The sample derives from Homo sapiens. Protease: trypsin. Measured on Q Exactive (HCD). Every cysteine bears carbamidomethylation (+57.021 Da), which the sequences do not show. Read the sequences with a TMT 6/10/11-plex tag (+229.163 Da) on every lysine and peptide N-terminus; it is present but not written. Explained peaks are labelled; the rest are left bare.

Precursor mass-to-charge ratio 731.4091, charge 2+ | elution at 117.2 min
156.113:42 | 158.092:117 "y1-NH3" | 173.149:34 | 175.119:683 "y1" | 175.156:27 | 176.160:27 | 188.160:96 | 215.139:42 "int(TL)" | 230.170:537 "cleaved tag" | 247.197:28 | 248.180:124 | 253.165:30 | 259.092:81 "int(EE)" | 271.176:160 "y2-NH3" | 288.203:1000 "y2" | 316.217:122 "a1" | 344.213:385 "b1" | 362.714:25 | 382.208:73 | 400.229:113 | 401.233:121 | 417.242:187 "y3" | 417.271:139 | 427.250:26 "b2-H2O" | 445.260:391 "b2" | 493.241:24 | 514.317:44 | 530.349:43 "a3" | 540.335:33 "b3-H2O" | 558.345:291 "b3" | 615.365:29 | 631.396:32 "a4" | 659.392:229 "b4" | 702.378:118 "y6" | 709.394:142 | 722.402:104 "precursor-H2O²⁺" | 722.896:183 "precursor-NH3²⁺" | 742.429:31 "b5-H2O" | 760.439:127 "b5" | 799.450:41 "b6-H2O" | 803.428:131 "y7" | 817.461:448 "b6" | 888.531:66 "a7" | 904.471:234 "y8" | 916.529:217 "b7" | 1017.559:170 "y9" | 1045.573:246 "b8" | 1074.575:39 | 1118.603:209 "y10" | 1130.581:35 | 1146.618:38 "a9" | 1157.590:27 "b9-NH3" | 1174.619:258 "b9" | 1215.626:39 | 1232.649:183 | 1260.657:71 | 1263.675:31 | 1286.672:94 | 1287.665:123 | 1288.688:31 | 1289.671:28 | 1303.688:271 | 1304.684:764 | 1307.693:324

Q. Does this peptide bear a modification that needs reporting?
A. None.

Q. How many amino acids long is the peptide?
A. Length: 11 residues.

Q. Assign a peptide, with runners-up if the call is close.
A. NTLTTGVEEIR - almost certain, 99%

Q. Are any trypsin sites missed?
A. Zero.